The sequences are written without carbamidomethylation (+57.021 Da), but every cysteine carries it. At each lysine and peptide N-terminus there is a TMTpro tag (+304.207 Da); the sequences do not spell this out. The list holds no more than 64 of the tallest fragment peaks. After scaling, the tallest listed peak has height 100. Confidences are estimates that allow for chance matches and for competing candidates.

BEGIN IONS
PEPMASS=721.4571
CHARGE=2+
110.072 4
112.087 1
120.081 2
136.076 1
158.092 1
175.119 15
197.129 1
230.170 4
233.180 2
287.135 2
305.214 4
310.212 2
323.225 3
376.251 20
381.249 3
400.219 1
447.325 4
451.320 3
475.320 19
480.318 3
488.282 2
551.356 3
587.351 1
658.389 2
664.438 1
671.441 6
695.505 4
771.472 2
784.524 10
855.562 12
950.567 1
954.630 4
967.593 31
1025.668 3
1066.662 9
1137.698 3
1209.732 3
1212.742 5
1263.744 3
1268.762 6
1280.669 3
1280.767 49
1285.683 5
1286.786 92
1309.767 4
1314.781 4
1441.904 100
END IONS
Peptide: AVPVLAVALER (confidence 99%)
Formula: C60[13C]7H117N15[15N]2O17; Theoretical neutral mass: 1440.8989 Da; Error: +0.5 ppm; Explained intensity: 56%; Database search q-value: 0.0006; Organism: Python bivittatus
Fragment assignments: 112.09: imm. R-NH3, 158.09: y1-NH3, 175.12: y1, 287.14: y2-NH3, 305.21: tag ion, 310.21: int. PVL, 376.25: b1, 381.25: int. PVLA, 400.22: y3-NH3, 447.33: a2, 475.32: b2, 480.32: int. PVLAV, 488.28: y4, 551.36: int. PVLAVA, 587.35: y5, 658.39: y6, 671.44: b4, 771.47: y7, 784.52: b5, 855.56: b6, 950.57: y9-NH3, 954.63: b7, 967.59: y9, 1025.67: b8, 1066.66: y10, 1441.90: parent

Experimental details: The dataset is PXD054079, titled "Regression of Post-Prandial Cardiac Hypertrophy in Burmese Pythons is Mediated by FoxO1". Derived from Python bivittatus. Experimental condition: material: heart ventricle tissue; mixed: pooled feeding timepoints (TMT multiplex). Peptides were generated by digestion with trypsin. Instrument for these spectra: Q Exactive HF-X. Note that fragments of known charge are reported as if singly charged.